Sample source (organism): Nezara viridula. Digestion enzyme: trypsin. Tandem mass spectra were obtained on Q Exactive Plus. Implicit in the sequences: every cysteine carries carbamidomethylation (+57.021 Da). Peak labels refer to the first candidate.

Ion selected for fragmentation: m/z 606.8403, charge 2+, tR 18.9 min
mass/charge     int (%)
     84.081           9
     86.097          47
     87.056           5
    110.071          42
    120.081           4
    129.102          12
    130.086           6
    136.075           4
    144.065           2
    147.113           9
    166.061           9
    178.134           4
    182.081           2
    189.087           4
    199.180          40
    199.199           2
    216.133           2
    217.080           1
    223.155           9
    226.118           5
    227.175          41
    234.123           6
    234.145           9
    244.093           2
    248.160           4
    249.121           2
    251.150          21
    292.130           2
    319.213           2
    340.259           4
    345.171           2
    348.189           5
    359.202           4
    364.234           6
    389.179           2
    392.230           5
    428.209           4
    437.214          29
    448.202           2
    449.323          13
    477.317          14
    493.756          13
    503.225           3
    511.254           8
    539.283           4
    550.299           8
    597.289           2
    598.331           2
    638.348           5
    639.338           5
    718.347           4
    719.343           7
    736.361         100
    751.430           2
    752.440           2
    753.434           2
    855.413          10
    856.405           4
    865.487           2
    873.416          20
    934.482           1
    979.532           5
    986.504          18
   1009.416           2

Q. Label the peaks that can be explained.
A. 736.361 y6; 86.097 L/I immonium; 110.071 H immonium; 227.175 b2; 199.180 a2; 437.214 y7^2; 251.150 int. IH; 873.416 y7; 986.504 y8; 477.317 b4; 449.323 a4; 493.756 y8^2; 129.102 y1-H2O; 855.413 y7-H2O; 84.081 K-NH3 immonium; 234.145 y2; 147.113 y1; 223.155 int. IH-CO; 550.299 y9^2; 511.254 y4; 719.343 y6-NH3; 364.234 int. IIH; 130.086 y1-NH3; 979.532 b8; 226.118 int. PQ; 348.189 y3; 87.056 N immonium; 428.209 y7-H2O^2; 718.347 y6-H2O; 340.259 b3; 136.075 Y immonium; 503.225 int. PQYN; 292.130 int. QY; 865.487 b7; 216.133 y2-H2O; 389.179 int. PQY; 598.331 precursor-NH3^2

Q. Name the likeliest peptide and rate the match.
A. IIIHPQYNSK (prob. 0.99)

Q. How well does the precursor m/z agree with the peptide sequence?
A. Taking 606.8404 as the calculated m/z, the error equals -0.2 ppm.

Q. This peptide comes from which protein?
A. limulus clotting factor C (NEZAVI_LOCUS14981, A0A9P0MWT7), residues 107 to 116.